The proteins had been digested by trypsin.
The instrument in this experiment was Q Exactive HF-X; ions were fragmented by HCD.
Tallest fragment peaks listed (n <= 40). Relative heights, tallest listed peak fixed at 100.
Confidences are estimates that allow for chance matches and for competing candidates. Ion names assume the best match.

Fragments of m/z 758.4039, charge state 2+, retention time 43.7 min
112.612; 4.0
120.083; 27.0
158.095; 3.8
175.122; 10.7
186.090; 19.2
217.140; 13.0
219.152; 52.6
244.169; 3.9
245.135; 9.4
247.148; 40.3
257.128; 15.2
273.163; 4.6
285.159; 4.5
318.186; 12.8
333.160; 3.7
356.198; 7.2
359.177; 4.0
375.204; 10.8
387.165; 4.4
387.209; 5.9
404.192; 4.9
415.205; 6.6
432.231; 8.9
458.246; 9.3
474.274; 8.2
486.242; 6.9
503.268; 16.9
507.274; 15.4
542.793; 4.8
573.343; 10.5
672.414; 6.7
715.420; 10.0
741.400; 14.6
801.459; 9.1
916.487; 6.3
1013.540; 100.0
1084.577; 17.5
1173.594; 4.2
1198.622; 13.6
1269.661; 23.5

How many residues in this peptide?
The peptide is 14 residues long.

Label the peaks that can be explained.
mz,ion
175.122,y1+
375.204,y3+
474.274,y4+
573.343,y5+
672.414,y6+
801.459,y7+
916.487,y8+
1013.540,y9+
507.274,y9++
1084.577,y10+
542.793,y10++
1198.622,y11+
1269.661,y12+
247.148,b2+
318.186,b3+
432.231,b4+
503.268,b5+
158.095,y1-NH3+
415.205,b4-NH3+
486.242,b5-NH3+
219.152,a2+
186.090,internal AN
257.128,internal ANA
285.159,internal VAN
356.198,internal VANA
120.083,immonium F

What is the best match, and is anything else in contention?
FVANAPDEVVVAER
Assignment confidence: 99%
Runners-up: nothing close

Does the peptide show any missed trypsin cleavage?
None were missed.

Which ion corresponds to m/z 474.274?
m/z 474.274: y4+, the last 4 residues (VAER), charge 1+.

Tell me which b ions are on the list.
b2, b3, b4 and b5.